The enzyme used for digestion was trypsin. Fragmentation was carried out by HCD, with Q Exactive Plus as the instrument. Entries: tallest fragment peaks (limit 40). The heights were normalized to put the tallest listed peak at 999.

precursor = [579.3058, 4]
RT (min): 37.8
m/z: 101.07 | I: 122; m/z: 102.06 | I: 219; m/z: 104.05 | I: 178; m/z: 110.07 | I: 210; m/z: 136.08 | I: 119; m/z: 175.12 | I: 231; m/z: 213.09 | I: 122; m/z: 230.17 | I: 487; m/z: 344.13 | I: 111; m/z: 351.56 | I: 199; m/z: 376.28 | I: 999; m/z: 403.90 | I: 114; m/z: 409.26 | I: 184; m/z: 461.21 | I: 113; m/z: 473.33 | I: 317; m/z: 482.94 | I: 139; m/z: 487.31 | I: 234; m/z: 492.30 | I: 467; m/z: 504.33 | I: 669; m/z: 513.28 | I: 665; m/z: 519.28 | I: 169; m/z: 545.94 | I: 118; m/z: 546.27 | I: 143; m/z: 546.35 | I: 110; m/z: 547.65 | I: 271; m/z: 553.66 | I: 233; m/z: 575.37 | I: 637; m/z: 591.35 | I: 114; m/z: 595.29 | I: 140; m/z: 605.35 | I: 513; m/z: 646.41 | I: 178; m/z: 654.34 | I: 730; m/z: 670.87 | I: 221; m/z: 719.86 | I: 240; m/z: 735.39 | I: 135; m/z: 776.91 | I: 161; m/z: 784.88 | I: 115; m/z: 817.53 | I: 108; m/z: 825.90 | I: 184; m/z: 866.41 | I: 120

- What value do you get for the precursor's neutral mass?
  Using (m/z − 1.00728) × 4, the mass is 2313.194 Da.

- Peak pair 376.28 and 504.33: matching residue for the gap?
  For a gap of 128.05, the match is glutamine (Q), with residue mass 128.06.

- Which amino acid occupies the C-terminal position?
  Lysine, i.e. K.

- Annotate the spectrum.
  y1 at 376.28; y2 at 504.33; y3 at 575.37; y4 at 646.41; b3(2+) at 409.26; b7(2+) at 654.34; b8(2+) at 719.86; y2-NH3 at 487.31; b5-H3PO4(2+) at 492.30; b7-H3PO4(2+) at 605.35; b8-H3PO4(2+) at 670.87; b9-H3PO4(2+) at 735.39; b10-H2O(2+) at 825.90; imm(Q) at 101.07; imm(E) at 102.06; imm(M) at 104.05; whole tag at 230.17

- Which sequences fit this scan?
  [TMT6plex]-K[TMT6plex]ETPS[Phospho]PEMETAAQK[TMT6plex] [high, 98%]

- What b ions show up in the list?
  b3, b7 and b8.